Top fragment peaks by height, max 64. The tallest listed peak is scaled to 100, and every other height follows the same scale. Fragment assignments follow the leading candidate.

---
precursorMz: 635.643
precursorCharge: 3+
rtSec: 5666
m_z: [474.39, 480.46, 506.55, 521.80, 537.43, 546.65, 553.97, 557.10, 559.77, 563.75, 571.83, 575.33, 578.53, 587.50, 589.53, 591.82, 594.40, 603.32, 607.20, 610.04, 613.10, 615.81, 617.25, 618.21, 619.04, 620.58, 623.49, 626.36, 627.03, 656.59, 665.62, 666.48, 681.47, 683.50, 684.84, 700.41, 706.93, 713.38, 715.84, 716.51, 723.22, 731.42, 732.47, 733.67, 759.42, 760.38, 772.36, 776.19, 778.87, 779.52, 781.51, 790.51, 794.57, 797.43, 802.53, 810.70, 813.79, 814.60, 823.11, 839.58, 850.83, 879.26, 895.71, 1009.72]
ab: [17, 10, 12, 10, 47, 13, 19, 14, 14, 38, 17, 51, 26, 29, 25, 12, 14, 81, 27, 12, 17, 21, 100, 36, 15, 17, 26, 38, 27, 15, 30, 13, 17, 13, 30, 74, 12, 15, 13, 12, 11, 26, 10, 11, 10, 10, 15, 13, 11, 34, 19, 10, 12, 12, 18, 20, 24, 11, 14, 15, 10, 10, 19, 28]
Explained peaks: y4 at 480.46, y5 +G at 537.43, y6 +Y at 700.41, y10++ at 563.75, y11++ +L at 620.58, b7 at 779.52, b10++ +PDD at 553.97, b11++ +V at 603.32, b12++ +Y at 684.84, b13++ +G at 713.38
Candidate peptides:
1. [Carbamidomethyl]-SGDHVILPDDVYGGTFR [very low]
2. SGDH[Carbamidomethyl]VILPDDVYGGTFR [very low]

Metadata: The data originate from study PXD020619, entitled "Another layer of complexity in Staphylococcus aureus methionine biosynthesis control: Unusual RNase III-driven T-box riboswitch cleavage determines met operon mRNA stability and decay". The sample originates from Staphylococcus aureus subsp. aureus str. Newman. Peptides were produced with trypsin as the protease. The experiment used CID for fragmentation. MS2 resolution: low (0.5 m/z tolerance).